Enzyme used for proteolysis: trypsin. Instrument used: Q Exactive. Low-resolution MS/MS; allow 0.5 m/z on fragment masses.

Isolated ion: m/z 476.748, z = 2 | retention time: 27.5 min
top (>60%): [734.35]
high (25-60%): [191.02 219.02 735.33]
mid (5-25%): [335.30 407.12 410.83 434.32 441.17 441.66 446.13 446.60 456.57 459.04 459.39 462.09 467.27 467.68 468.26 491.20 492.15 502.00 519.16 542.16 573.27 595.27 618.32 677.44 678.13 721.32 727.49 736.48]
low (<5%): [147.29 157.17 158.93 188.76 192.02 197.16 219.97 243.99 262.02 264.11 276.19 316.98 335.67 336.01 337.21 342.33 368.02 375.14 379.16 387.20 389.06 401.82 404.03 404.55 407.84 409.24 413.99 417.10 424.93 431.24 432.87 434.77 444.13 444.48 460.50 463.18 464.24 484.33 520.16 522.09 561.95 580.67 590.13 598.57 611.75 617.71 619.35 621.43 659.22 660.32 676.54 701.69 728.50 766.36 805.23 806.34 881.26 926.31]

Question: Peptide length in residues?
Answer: 9 residues in total.

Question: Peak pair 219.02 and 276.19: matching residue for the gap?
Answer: Spacing 57.17 -> glycine (G), residue mass 57.02.

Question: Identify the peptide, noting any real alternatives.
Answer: AFGWGVSTK
Reliability: confident, 99%

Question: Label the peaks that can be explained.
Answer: y3 at 335.30 | y4 at 434.32 | y5 at 491.20 | y6 at 677.44 | y7 at 734.35 | y8++ at 441.17 | b2 at 219.02 | b3 at 276.19 | b4 at 462.09 | b5 at 519.16 | b6 at 618.32 | y6-H2O at 659.22 | b4-H2O at 444.13 | a2 at 191.02 | imm. W at 158.93 | b4 M+1 at 463.18 | y5 M+1 at 492.15 | b5 M+1 at 520.16 | y7 M+1 at 735.33

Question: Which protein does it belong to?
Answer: PRIT domain-containing protein (A0AAU7BBB6), residues 3115 to 3123.

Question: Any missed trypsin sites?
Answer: None were missed.